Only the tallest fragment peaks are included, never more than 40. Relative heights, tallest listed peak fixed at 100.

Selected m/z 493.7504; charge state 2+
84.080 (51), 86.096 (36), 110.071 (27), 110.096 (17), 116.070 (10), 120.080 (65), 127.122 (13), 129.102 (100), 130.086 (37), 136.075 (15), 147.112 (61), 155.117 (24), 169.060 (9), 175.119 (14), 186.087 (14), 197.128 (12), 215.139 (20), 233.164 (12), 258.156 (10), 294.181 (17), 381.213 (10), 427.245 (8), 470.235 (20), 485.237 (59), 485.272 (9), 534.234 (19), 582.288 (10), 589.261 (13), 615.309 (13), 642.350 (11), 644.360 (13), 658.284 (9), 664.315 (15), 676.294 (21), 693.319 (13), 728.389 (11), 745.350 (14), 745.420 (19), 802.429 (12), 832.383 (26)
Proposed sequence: (+26)-KSYSNSFK (good)
Mods: an acetaldehyde adduct on the N-terminus; Calculated mass: 985.4869 Da; Mass error: -0.7 ppm; Explained intensity: 62%; Bonds covered: 6 of 7; Measured neutral mass: 985.486 Da
What each peak is: imm K-NH3 (84.080), imm F (120.080), a1 (127.122), y1-H2O (129.102), y1-NH3 (130.086), imm Y (136.075), y1 (147.112), b1 (155.117), y2 (294.181), y3 (381.213), p-NH3^2+ (485.237), y5 (582.288), b5-NH3 (589.261), b6-NH3 (676.294), b6 (693.319), y6 (745.350), y7 (832.383)

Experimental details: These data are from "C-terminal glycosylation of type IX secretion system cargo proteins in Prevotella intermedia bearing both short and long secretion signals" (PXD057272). The sample under study is from Prevotella intermedia ATCC 25611 = DSM 20706. Anaerobic culture 24 h; membrane, vesicle and culture fluid fractions; partial TFMS deglycosylation; SDS-PAGE into 12 gel segments, in-gel trypsin digestion; nanoLC-MS/MS on Orbitrap Fusion Lumos with FAIMS (-25/-45 V), HCD and targeted CID. Experimental condition: strain: ATCC 25611; medium: brain-heart infusion and tryptic soy broth with hemin, vitamin K and cysteine; time: 24 h growth. The protease here was trypsin. These spectra were measured on Orbitrap Fusion Lumos.